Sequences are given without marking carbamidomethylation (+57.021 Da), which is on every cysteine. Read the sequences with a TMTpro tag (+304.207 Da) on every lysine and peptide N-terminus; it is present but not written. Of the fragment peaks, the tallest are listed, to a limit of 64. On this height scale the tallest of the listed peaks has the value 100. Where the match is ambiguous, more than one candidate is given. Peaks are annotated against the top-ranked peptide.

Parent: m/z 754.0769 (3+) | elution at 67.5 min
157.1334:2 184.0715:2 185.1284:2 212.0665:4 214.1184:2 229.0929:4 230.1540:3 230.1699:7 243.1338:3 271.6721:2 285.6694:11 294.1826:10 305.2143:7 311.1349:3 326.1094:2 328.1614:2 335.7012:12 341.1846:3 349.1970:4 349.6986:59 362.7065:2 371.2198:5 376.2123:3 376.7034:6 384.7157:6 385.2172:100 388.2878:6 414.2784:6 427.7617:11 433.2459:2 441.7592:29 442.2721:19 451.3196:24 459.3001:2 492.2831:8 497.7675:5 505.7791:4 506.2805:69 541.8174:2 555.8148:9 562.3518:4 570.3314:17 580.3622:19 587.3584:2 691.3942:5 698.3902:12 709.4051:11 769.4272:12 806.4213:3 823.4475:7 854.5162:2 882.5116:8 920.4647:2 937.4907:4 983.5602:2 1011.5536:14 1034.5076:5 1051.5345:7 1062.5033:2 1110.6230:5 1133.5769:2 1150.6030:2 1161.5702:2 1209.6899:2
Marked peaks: 157.1334 = internal-AL-CO, 185.1284 = internal-AL, 214.1184 = internal-VN, 229.0929 = internal-NN, 243.1338 = internal-LE, 285.6694 = b(2)++, 305.2143 = whole tag, 328.1614 = internal-QQA, 341.1846 = b(3)-NH3++, 349.6986 = b(3)++, 376.2123 = b(4)-H2O++, 376.7034 = b(4)-NH3++, 385.2172 = b(4)++, 414.2784 = a(1), 433.2459 = b(5)-NH3++, 441.7592 = b(5)++, 442.2721 = b(1), 451.3196 = y(1), 497.7675 = b(6)-NH3++, 506.2805 = b(6)++, 555.8148 = b(7)++, 562.3518 = y(2)-H2O, 570.3314 = b(2), 580.3622 = y(2), 691.3942 = y(3)-H2O, 698.3902 = b(3), 709.4051 = y(3), 769.4272 = b(4), 806.4213 = y(4)-NH3, 823.4475 = y(4), 854.5162 = a(5), 882.5116 = b(5), 920.4647 = y(5)-NH3, 937.4907 = y(5), 983.5602 = a(6), 1011.5536 = b(6), 1034.5076 = y(6)-NH3, 1051.5345 = y(6), 1110.6230 = b(7), 1133.5769 = y(7)-NH3, 1150.6030 = y(7), 1209.6899 = b(8)
Assignment: HQQALEVVNNNEEK
Probability correct: 0.99
Elemental formula: C84[13C]14H160N24[15N]4O32 | Monoisotopic mass: 2259.2105 Da | Order not shown by the fragments: none

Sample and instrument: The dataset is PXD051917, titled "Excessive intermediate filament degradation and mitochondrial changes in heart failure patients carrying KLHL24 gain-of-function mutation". The material is from Homo sapiens. The sample was digested using trypsin. The mass spectrometer used was Orbitrap Exploris 480, with HCD as the fragmentation method.